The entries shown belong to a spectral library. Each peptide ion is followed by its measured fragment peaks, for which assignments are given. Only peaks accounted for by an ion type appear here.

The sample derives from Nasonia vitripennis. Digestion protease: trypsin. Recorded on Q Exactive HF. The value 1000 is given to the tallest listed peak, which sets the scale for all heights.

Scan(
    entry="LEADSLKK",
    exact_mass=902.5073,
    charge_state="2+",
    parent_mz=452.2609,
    msms=[(84.081,175,"imm(K-NH3)"),(86.097,1000,"imm(L/I)"),(88.040,42,"imm(D)"),(102.055,88,"imm(E)"),(129.102,383,"y1-H2O"),(130.086,91,"y1-NH3"),(147.113,151,"y1"),(215.139,648,"a2"),(242.184,26,"internal LK"),(243.133,351,"b2"),(274.103,51,"internal ADS"),(275.206,86,"y2"),(386.714,26,"y7-H2O++"),(475.323,98,"y4"),(590.346,54,"y5"),(661.387,448,"y6"),(790.426,97,"y7")]
)
Reliability: 0.99

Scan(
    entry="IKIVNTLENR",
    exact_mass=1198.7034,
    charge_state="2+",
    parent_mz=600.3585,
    msms=[(84.081,218,"imm(K-NH3)"),(86.097,474,"imm(L/I)"),(175.118,311,"y1"),(225.159,59,"b2-NH3"),(242.186,500,"b2"),(289.161,141,"y2"),(355.270,241,"b3"),(531.288,68,"y4"),(543.815,301,"y9++"),(632.336,149,"y5"),(746.377,414,"y6"),(845.446,756,"y7"),(958.529,1000,"y8")]
)
Reliability: 0.99

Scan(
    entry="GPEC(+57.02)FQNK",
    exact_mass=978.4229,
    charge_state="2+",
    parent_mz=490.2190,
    msms=[(70.066,428,"imm(P)"),(84.081,452,"imm(K-NH3)"),(87.056,103,"imm(N)"),(102.055,65,"imm(E)"),(120.081,277,"imm(F)"),(127.087,1000,"a2"),(129.102,601,"y1-H2O"),(130.086,130,"y1-NH3"),(147.113,197,"y1"),(155.081,672,"b2"),(199.107,67,"internal PE-CO"),(227.102,99,"internal PE"),(244.129,89,"y2-NH3"),(256.128,66,"a3"),(261.155,252,"y2"),(272.069,61,"internal EC(+57.02)-H2O"),(276.134,75,"internal FQ"),(284.124,178,"b3"),(290.080,65,"internal EC(+57.02)"),(371.204,64,"y3-H2O"),(372.187,93,"y3-NH3"),(389.210,92,"y3"),(436.163,73,"internal C(+57.02)FQ"),(452.700,36,"y7-H2O++"),(461.706,260,"y7++"),(536.282,167,"y4"),(696.314,297,"y5"),(807.343,119,"y6-H2O"),(825.350,238,"y6")]
)
Reliability: 0.99

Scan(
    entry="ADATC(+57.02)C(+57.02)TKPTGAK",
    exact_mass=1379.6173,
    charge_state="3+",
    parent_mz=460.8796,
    msms=[(129.102,871,"y1-H2O"),(130.087,374,"y1-NH3"),(133.043,212,"imm(C(cam))"),(145.097,223,"internal AT-CO"),(147.113,651,"y1"),(159.076,814,"a2"),(173.092,87,"internal AT"),(187.071,1000,"b2"),(218.150,187,"y2"),(262.085,178,"internal TC(+57.02)"),(275.171,234,"y3"),(431.723,178,"y8++"),(455.261,215,"y5-H2O"),(473.273,799,"y5"),(503.233,146,"y9-NH3++"),(511.741,874,"y9++"),(553.261,87,"y10-H2O++"),(562.265,789,"y10++"),(588.777,269,"y11-H2O++"),(597.784,822,"y11++"),(601.367,213,"y6"),(646.293,213,"y12-H2O++"),(655.300,505,"y12++"),(702.416,339,"y7"),(862.449,572,"y8"),(1022.470,316,"y9")]
)
Reliability: 0.99